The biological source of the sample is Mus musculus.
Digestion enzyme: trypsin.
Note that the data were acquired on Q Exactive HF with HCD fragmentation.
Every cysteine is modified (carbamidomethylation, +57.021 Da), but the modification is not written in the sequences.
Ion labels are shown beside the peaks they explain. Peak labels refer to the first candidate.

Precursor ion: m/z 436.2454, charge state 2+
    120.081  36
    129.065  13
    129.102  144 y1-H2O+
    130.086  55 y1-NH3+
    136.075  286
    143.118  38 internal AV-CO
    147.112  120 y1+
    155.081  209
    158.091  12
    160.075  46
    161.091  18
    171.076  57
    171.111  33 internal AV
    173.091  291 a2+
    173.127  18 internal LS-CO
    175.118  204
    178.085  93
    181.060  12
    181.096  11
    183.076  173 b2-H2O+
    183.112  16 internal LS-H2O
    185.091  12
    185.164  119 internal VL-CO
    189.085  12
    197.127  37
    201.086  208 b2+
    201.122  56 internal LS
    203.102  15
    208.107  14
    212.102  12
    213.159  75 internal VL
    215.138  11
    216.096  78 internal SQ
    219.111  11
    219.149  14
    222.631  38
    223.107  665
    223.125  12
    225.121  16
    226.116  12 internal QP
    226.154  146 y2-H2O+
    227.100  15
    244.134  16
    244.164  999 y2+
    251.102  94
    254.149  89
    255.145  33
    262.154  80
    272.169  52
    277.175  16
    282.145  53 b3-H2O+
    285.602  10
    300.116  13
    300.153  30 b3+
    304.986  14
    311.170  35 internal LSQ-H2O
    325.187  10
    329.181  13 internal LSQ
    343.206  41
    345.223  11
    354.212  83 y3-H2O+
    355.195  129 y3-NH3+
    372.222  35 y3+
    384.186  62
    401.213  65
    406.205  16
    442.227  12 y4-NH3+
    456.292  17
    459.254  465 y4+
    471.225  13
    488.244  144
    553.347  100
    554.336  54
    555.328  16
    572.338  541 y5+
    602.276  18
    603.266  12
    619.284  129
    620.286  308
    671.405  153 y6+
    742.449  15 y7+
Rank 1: EAVLSQPK [99%]
Modified residues: none; Elemental formula: C38H66N10O13; Bond coverage: 7 of 7; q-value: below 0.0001; From protein: Speckle targeted PIP5K1A-regulated poly(A) polymerase (Tut1, Q8R3F9); Position in protein: 106-113; Stretches of unproven order: none